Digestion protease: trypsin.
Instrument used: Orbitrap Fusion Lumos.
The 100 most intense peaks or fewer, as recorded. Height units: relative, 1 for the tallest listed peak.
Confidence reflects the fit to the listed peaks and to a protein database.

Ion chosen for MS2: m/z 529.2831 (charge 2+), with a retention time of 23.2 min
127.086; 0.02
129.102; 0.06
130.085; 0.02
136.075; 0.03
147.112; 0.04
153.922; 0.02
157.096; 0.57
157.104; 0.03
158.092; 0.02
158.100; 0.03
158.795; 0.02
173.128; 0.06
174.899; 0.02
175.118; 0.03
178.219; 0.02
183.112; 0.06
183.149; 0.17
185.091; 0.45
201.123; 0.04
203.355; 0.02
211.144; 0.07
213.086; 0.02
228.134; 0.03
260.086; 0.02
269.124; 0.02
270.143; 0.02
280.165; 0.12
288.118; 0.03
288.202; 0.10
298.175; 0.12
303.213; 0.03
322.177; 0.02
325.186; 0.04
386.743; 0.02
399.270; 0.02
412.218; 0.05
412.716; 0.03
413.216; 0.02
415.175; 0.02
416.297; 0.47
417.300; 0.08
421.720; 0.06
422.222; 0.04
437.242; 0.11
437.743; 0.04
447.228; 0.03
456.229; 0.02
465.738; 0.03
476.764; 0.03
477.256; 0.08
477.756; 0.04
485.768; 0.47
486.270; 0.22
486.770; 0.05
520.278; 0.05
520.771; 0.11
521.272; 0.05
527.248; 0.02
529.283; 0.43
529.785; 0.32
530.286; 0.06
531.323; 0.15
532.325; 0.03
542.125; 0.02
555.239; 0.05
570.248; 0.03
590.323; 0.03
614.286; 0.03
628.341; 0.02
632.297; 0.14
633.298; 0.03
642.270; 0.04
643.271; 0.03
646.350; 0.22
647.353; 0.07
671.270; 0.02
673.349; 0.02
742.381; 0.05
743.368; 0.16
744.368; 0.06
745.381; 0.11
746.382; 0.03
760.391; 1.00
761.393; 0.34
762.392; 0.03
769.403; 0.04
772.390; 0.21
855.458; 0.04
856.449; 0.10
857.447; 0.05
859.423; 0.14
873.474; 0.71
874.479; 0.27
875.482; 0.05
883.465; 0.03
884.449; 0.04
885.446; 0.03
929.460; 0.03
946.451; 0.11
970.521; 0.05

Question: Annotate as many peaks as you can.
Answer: y1 at 147.112, y2 at 303.213, y3 at 416.297, y4 at 531.323, y5 at 646.350, y6 at 760.391, y7 at 873.474, y7^2+ at 437.242, y8 at 970.521, y8^2+ at 485.768, b2 at 185.091, b3 at 298.175, b4 at 412.218, b5 at 527.248, b6 at 642.270, b8^2+ at 456.229, y1-H2O at 129.102, y1-NH3 at 130.085, y3-NH3 at 399.270, y5-H2O at 628.341, y6-H2O at 742.381, y6-NH3 at 743.368, y7-H2O at 855.458, y7-NH3 at 856.449, y8-H2O^2+ at 476.764, y8-NH3^2+ at 477.256, b3-H2O at 280.165, b8-H2O^2+ at 447.228, a2 at 157.096, precursor-H2O^2+ at 520.278, precursor-NH3^2+ at 520.771, precursor^2+ at 529.283, internal-PL-CO at 183.149, internal-PL at 211.144, internal-LN at 228.134, internal-PLN at 325.186, internal-PLNDD at 555.239, a2 13C at 158.100, y3 13C at 417.300, y7^2+ 13C at 437.743, y8-NH3^2+ 13C at 477.756, y8^2+ 13C at 486.270, y8^2+ 13C2 at 486.770, precursor-NH3^2+ 13C at 521.272, precursor^2+ 13C at 529.785, precursor^2+ 13C2 at 530.286, y4 13C at 532.325, b6 13C at 643.271, y5 13C at 647.353, y6-NH3 13C at 744.368, y6 13C at 761.393, y6 13C2 at 762.392, y7-NH3 13C at 857.447, y7 13C at 874.479, y7 13C2 at 875.482

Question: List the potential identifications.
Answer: SPLNDDLRK
Confidence in the match: near certain